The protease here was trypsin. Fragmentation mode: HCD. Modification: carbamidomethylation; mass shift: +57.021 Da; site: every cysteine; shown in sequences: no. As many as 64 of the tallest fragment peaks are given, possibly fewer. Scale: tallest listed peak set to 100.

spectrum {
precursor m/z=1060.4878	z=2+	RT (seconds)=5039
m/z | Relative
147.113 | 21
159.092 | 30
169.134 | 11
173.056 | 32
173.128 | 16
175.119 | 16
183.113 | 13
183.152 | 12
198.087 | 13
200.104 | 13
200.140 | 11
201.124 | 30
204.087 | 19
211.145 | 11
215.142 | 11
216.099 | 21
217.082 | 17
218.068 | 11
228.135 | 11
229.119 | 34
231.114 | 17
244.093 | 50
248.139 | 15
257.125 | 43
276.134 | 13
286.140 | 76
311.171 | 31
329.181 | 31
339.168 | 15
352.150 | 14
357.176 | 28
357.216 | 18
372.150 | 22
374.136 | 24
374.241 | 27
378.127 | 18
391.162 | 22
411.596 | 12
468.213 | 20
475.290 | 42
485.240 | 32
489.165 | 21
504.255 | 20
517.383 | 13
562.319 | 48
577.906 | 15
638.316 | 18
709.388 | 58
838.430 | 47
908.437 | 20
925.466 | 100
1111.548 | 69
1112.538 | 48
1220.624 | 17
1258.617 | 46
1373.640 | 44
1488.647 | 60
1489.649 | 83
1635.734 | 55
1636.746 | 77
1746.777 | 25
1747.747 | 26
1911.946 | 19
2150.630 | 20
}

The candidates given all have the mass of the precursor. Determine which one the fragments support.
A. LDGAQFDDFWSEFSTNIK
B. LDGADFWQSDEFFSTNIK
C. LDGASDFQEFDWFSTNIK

Answer: A, LDGAQFDDFWSEFSTNIK.

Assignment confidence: secure, 99%
Assignments: [(147.113, "y1"), (374.241, "y3"), (475.290, "y4"), (562.319, "y5"), (709.388, "y6"), (838.430, "y7"), (925.466, "y8"), (1111.548, "y9"), (1258.617, "y10"), (1373.640, "y11"), (1488.647, "y12"), (1635.734, "y13"), (229.119, "b2"), (286.140, "b3"), (357.176, "b4"), (485.240, "b5"), (357.216, "y3-17"), (908.437, "y8-17"), (1746.777, "y14-17"), (339.168, "b4-18"), (468.213, "b5-17"), (201.124, "a2"), (329.181, "a4"), (173.056, "internal DG"), (198.087, "internal TN-18"), (200.104, "internal AQ"), (200.140, "internal NI-28"), (216.099, "internal TN"), (217.082, "internal SE"), (228.135, "internal NI"), (244.093, "internal DGA"), (248.139, "internal QF-28"), (257.125, "internal GAQ"), (276.134, "internal QF"), (372.150, "internal DGAQ"), (391.162, "internal QFD"), (159.092, "imm. W"), (1489.649, "y12 iso1"), (1636.746, "y13 iso1")]